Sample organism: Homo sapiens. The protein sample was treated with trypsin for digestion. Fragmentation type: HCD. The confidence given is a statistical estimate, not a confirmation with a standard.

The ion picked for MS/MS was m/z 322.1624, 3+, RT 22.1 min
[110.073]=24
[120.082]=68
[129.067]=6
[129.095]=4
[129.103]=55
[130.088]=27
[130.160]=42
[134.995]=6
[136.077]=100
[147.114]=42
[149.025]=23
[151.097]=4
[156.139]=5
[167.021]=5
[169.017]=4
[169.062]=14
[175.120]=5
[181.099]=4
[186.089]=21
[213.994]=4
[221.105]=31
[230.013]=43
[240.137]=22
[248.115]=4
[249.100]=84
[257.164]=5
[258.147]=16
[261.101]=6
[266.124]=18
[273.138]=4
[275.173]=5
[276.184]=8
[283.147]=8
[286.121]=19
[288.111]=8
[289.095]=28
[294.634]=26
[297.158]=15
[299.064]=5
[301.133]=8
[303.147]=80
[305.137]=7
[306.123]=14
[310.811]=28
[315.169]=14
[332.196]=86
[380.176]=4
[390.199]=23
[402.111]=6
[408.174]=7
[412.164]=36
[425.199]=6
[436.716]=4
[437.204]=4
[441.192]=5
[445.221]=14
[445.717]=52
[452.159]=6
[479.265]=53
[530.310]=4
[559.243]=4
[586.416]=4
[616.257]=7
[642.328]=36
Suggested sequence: GQHYFGQK
Confidence: almost certain, 99%
Formula: C44H61N13O12; Explained intensity: 53%; Source protein: Semenogelin-2 (SEMG2, Q02383); Residues: 45-52; Species: Homo sapiens; Neutral mass: 963.465 Da; Residues the ladder does not order: G1-Q2
Peaks accounted for:
y1	147.114
y2	275.173
y3	332.196
y4	479.265
y4++	240.137
y5	642.328
y6++	390.199
b2	186.089
y1-H2O	129.103
y1-NH3	130.088
y2-H2O	257.164
y2-NH3	258.147
y3-NH3	315.169
y7-NH3++	445.717
b2-NH3	169.062
b3-H2O	305.137
b3-NH3	306.123
b5-NH3	616.257
int. HY-CO	273.138
int. HY	301.133
imm H	110.073
imm F	120.082
imm Y	136.077